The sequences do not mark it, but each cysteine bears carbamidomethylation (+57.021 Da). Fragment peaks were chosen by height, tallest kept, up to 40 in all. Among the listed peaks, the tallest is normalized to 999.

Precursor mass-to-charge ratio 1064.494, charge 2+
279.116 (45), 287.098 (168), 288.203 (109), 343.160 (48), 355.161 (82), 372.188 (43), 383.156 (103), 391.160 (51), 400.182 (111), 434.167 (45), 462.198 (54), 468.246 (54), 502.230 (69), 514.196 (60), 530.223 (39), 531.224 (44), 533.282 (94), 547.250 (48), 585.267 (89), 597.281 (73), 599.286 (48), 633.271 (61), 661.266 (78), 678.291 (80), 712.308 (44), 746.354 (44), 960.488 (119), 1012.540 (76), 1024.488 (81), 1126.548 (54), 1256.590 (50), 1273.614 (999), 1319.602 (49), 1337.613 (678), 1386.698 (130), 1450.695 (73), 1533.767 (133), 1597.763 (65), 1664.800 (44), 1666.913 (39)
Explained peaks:
| m/z | ion |
|---|---|
| 597.281 | y4 |
| 712.308 | y5 |
| 1024.488 | y8 |
| 1337.613 | y11 |
| 1450.695 | y12 |
| 1597.763 | y13 |
| 287.098 | b3 |
| 400.182 | b4 |
| 531.224 | b5 |
| 678.291 | b6 |
| 533.282 | y4-CH4SO |
| 960.488 | y8-CH4SO |
| 1273.614 | y11-CH4SO |
| 1319.602 | y11-H2O |
| 1386.698 | y12-CH4SO |
| 1533.767 | y13-CH4SO |
| 1664.800 | y14-CH4SO |
| 383.156 | b4-NH3 |
| 514.196 | b5-NH3 |
| 661.266 | b6-NH3 |
| 372.188 | a4 |
| 343.160 | internal NDL |
Peptide candidates: {"GNDLMFIPTDAQIDQM(+15.99)RF": "high"}
Elemental formula: C92H142N24O30S2
Theoretical neutral mass: 2126.9765 Da
Intensity explained: 76%
Bonds covered: 8 of 17
Order taken from the database: G1-D3, P8-D10, A11-I13, Q15-F18

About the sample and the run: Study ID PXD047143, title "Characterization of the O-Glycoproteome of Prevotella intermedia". Organism: Prevotella intermedia ATCC 25611 = DSM 20706. The sample: strain: ATCC 25611. Enzymatic digestion was performed using trypsin. The data come from Orbitrap Fusion Lumos.